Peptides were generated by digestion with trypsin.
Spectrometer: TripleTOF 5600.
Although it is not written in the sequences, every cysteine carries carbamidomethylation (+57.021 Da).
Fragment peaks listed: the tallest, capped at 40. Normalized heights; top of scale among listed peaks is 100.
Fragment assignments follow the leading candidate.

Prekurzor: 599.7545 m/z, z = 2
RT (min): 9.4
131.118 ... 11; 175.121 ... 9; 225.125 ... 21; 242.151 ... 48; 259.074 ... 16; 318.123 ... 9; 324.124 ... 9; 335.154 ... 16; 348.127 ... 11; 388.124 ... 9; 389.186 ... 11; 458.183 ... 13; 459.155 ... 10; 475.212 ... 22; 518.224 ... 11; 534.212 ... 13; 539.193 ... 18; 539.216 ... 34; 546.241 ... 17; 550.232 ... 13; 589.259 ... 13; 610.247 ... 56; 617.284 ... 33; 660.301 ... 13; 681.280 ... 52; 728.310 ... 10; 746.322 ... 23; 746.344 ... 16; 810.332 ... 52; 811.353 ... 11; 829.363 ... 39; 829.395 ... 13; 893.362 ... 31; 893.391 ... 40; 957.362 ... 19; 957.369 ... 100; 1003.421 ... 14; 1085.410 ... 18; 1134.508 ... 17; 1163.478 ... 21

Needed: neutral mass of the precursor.
Multiplying (m/z − 1.00728) by 2 gives a neutral mass of 1197.494 Da.

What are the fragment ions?
y1 +R (175.12); y2 +C (335.15); y4 +GM[Oxidation] (539.22); y5 +A (610.25); y6 +A (681.28); y7 +E (810.33); y8 +M[Oxidation] (957.36); y9 +Q (1085.41); b2 +IQ (242.15); b3 +M[Oxidation] (389.19); b4 +E (518.22); b5 +A (589.26); b6 +A (660.30); y2-NH3 (318.12); y4-CH4SO (475.21); y6-CH4SO (617.28); y8-CH4SO (893.36); y9-H2O^2+ (534.21); b2-NH3 (225.13)

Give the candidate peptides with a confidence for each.
IQM[Oxidation]EAAGM[Oxidation]CR
Reliability: 99%

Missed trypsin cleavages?
None present.

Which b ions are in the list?
b2, b3, b4, b5 and b6.

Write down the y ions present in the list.
y1, y2, y4, y5, y6, y7, y8 and y9.

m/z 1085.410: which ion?
m/z 1085.410 represents y9, namely the last 9 residues (QMEAAGMCR), charge 1+.